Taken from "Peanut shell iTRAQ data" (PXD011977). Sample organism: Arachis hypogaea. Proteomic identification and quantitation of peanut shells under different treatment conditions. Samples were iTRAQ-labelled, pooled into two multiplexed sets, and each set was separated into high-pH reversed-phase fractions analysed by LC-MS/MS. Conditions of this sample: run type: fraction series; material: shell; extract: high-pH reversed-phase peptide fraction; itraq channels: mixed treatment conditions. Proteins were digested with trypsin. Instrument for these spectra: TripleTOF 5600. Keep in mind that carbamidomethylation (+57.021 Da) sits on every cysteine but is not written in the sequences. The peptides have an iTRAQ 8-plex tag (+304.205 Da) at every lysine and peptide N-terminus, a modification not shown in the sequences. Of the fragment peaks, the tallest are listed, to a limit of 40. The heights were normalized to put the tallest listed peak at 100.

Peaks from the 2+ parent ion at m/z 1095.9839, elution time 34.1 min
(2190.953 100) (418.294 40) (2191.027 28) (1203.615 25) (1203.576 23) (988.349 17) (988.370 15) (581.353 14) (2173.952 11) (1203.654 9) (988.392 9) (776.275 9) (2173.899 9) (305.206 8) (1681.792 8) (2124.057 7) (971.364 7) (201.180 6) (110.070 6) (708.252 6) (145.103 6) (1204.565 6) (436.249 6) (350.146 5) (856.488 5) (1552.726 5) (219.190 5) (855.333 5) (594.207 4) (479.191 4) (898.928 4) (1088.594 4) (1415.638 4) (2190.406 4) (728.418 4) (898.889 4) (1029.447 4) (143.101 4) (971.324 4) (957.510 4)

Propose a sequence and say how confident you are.
LYFQTMDPDHEDNFD [near certain]

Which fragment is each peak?
110.070 imm H | 350.146 int. PDH | 418.294 b1 | 581.353 b2 | 708.252 int. PDHEDN | 728.418 b3 | 776.275 y6 | 856.488 b4 | 898.889 b12 2+ | 971.324 y8-NH3 | 988.370 y8 | 1029.447 b14 2+ | 1088.594 b6 | 1203.615 b7 | 1552.726 b10 | 1681.792 b11 | 2190.953 parent